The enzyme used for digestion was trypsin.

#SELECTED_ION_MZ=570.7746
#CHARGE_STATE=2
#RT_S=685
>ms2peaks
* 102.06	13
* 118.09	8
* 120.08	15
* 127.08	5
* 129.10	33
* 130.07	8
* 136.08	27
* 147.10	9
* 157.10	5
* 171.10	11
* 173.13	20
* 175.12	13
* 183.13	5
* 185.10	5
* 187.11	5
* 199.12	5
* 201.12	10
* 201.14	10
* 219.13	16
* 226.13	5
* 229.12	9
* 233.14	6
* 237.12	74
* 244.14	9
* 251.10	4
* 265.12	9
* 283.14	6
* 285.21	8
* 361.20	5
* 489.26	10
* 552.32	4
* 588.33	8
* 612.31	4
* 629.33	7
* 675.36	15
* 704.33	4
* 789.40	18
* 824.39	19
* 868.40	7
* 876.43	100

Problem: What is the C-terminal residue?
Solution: Arginine, i.e. R.

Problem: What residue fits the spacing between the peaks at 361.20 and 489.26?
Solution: The gap comes to 128.06. The residue that fits is glutamine (Q), residue mass 128.06.

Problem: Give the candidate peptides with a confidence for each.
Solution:
1. TYSNSVQWR (99%)

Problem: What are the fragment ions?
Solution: 175.12 y1 +R | 361.20 y2 +W | 489.26 y3 +Q | 588.33 y4 +V | 675.36 y5 +S | 789.40 y6 +N | 876.43 y7 +S | 265.12 b2 +TY | 237.12 a2 | 136.08 immonium Y